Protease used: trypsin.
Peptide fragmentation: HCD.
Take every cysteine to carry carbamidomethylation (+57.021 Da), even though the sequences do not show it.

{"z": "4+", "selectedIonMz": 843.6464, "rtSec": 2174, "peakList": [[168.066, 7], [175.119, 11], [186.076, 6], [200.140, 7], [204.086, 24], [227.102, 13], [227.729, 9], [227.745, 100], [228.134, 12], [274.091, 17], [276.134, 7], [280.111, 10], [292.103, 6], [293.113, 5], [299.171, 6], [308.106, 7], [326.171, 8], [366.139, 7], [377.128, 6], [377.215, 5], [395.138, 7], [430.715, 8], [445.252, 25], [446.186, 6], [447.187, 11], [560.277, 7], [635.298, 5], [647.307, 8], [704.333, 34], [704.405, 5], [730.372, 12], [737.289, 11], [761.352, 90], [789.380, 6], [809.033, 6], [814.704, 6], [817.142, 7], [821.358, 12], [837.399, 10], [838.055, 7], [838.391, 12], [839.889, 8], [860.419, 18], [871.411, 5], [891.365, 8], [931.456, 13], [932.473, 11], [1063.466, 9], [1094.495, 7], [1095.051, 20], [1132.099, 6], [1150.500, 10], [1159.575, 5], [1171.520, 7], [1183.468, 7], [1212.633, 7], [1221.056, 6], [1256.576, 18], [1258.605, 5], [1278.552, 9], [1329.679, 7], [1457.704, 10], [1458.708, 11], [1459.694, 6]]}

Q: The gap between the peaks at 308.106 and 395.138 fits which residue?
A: Observed 87.032, residue mass 87.032, matched to serine (S).

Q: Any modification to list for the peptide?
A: None to report.

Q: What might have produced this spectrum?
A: CFSIDNPGYEPEVVAVHPGGDTVAVGGSDGNVR
Assignment confidence: firm, 99%

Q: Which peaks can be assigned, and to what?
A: 175.119 y_1 | 227.102 internal EP | 228.134 internal AVG | 280.111 a_2 | 293.113 internal YE | 308.106 b_2 | 326.171 internal PEV | 377.128 b_3-H2O | 395.138 b_3 | 430.715 y_9^2 | 445.252 y_4 | 447.187 internal PGYE | 560.277 y_5 | 647.307 y_6 | 704.333 y_7 | 730.372 y_23^3 | 737.289 b_6 | 761.352 y_8 | 860.419 y_9 | 891.365 b_8 | 931.456 y_10 | 932.473 y_20^2 | 1095.051 y_23^2 | 1159.575 y_24^2 | 1171.520 b_22^2 | 1183.468 b_10 | 1221.056 b_23^2 | 1256.576 b_24^2 | 1457.704 y_16 | 1458.708 y_16 13C
Probably mixed in: FQNVNSVTIFVQSNQGEEETTR (3+, m/z 843.07): 276.134 b_2 | 377.215 y_3 | 635.298 y_5 | 821.358 y_7 | 1063.466 y_9 | 1150.500 y_10 | 1278.552 y_11